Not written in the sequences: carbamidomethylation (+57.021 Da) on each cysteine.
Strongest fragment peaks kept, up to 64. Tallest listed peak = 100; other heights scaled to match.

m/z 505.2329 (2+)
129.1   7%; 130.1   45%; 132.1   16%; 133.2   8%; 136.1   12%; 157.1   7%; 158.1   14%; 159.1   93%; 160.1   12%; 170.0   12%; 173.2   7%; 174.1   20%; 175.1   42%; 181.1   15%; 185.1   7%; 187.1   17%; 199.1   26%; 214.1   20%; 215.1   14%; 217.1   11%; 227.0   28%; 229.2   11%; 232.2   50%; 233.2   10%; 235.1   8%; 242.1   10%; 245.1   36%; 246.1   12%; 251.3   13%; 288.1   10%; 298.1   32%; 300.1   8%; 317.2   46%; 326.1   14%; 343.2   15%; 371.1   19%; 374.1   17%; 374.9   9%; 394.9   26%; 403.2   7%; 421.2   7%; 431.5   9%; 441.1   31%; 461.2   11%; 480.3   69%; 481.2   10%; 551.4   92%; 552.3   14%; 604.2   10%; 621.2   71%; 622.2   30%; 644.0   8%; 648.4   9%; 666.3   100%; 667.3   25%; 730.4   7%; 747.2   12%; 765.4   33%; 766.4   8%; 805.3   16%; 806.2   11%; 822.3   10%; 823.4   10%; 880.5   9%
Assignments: 136.1 = immonium Y, 157.1 = y(1)-H2O, 158.1 = y(1)-NH3, 175.1 = y(1), 217.1 = a(2), 227.0 = b(2)-H2O, 229.2 = y(2)-NH3, 245.1 = b(2), 317.2 = y(3), 326.1 = b(3)-H2O, 441.1 = b(4)-H2O or y(8)^2, 480.3 = y(4), 481.2 = y(4) 13C, 551.4 = y(5), 552.3 = y(5) 13C, 666.3 = y(6), 667.3 = y(6) 13C, 765.4 = y(7), 766.4 = y(7) 13C, 880.5 = y(8)
Peptide: EDVDAYAAR
Confidence: near certain
Lower-ranked matches: none
Modifications: none | Theoretical neutral mass: 1008.4512 Da | Precursor mass error: +0.0 ppm | Intensity explained: 44% | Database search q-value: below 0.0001 | Protein's organism: Mycolicibacterium smegmatis

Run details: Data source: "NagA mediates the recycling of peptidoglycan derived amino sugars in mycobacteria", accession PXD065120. Species sampled: Mycolicibacterium smegmatis. The sample: material: whole cells; medium: Middlebrook 7H9; time: mid-exponential phase (OD600 0.8); genotype: nagA deletion mutant. Digestion protease: trypsin. Recorded on Orbitrap Fusion. Low-resolution MS/MS; allow 0.5 m/z on fragment masses.